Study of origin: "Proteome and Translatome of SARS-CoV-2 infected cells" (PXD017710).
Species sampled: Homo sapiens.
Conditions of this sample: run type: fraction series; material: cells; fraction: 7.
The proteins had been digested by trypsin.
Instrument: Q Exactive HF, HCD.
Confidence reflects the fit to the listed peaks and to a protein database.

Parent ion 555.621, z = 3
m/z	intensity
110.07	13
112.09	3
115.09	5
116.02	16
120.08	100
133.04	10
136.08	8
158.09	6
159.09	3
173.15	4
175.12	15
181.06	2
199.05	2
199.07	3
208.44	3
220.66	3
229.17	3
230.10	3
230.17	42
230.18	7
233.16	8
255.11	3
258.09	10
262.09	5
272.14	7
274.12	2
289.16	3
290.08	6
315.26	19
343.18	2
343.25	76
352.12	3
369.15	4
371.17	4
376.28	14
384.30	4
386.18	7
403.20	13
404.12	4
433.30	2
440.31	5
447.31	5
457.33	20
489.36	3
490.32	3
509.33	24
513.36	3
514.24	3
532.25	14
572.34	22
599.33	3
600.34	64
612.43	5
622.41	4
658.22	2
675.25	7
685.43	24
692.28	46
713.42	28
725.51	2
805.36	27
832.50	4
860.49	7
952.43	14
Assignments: 112.09 = immonium R-NH3, 120.08 = immonium F, 133.04 = immonium C(cam), 158.09 = y1-NH3, 175.12 = y1, 230.10 = internal PC[Carbamidomethyl]-CO, 230.17 = whole tag, 258.09 = internal PC[Carbamidomethyl], 262.09 = internal C[Carbamidomethyl]E-CO, 272.14 = y2-NH3, 274.12 = internal C[Carbamidomethyl]I, 289.16 = y2, 290.08 = internal C[Carbamidomethyl]E, 315.26 = a1, 343.25 = b1, 371.17 = internal PC[Carbamidomethyl]I, 386.18 = y3-NH3, 403.20 = y3, 404.12 = internal C[Carbamidomethyl]EN, 440.31 = b2, 514.24 = y4-H2O, 532.25 = y4, 572.34 = a3, 600.34 = b3, 675.25 = y5-NH3, 685.43 = a4, 692.28 = y5, 713.42 = b4, 805.36 = y6, 832.50 = a5, 860.49 = b5, 952.43 = y7
Leading candidate: [TMT6plex]-LPC[Carbamidomethyl]IFIC[Carbamidomethyl]ENNR
Assignment confidence: firm
Theoretical neutral mass: 1663.8377 Da | Measured neutral mass: 1663.841 Da